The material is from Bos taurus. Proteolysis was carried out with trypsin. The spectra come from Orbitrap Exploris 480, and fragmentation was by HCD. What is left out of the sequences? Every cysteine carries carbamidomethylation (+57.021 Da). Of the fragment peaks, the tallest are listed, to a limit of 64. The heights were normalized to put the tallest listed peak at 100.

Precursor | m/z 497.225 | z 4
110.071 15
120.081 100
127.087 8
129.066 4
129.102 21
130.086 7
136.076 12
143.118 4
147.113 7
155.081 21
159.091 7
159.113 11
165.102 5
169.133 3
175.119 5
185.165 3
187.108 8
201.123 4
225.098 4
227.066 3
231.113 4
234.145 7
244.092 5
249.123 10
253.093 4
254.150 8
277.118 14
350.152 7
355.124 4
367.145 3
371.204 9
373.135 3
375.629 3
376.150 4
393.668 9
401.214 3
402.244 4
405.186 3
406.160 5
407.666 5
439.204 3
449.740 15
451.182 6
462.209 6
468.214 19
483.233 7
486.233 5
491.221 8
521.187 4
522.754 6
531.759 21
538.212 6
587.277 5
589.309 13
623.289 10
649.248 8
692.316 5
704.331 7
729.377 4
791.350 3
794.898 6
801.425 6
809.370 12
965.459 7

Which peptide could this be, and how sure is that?
FEEDQFQPGVWHDHSK
Match probability: 99%

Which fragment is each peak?
m/z 110.07: immonium H
m/z 120.08: immonium F
m/z 127.09: PG-CO internal
m/z 129.10: y1-H2O
m/z 130.09: y1-NH3
m/z 147.11: y1
m/z 155.08: PG internal
m/z 159.09: immonium W
m/z 225.10: HS internal
m/z 234.15: y2
m/z 244.09: DQ internal
m/z 249.12: a2
m/z 253.09: HD internal
m/z 254.15: PGV internal
m/z 277.12: b2
m/z 355.12: EDQ-H2O internal
m/z 371.20: y3
m/z 373.14: EDQ internal
m/z 405.19: y6 2+
m/z 406.16: b3
m/z 483.23: y8 2+
m/z 486.23: y4
m/z 521.19: b4
m/z 522.75: y9-H2O 2+
m/z 531.76: y9 2+
m/z 587.28: y10-NH3 2+
m/z 623.29: y5
m/z 649.25: b5
m/z 692.32: PGVWHD internal
m/z 791.35: y6-H2O
m/z 809.37: y6
m/z 965.46: y8

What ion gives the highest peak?
The signal at m/z 120.081 corresponds to immonium F, namely the immonium ion of phenylalanine.

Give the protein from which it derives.
Neurofascin (NFASC, A0A3Q1MFX0), residues 760 to 775.

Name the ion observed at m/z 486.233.
m/z 486.233 is labelled y4, which refers to the last 4 residues (DHSK), charge 1+.

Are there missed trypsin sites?
Missed cleavages: none.